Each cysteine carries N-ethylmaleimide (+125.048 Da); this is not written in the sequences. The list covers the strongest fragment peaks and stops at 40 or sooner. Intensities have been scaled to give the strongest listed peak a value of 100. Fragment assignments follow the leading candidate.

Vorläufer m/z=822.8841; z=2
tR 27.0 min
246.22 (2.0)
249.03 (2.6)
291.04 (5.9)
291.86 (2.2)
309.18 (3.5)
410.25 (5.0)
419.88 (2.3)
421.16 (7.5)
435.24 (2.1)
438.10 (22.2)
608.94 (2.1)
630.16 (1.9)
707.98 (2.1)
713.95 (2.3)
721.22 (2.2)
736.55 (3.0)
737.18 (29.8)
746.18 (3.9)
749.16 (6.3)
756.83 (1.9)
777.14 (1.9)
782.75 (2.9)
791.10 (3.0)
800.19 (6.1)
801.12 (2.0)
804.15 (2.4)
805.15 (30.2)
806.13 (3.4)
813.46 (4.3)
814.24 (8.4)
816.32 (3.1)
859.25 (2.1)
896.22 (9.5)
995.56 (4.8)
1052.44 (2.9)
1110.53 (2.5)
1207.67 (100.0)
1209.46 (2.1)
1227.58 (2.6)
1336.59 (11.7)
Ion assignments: 896.22 is y8 | 995.56 is y9 | 1110.53 is y10 | 1207.67 is y11 | 1336.59 is y12 | 737.18 is y13^2 | 309.18 is b3 | 438.10 is b4 | 749.16 is b7 | 1227.58 is b11 | 291.04 is b3-18 | 421.16 is b4-17 | 1209.46 is b11-18 | 410.25 is a4
Proposed peptide: GNHEPDVSYVEAATR
Est. probability: 0.99
Modified residues: none | Molecular formula: C69H105N21O26 | Bond coverage: 7 of 14 | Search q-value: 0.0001 | Order not shown by the fragments: G1-N2, S8-E11, A12-R15

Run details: Proteins were subjected to digestion with trypsin. The measurements used Orbitrap Fusion Lumos as the mass spectrometer and CID for fragmentation. Fragment m/z values are accurate only to about 0.5.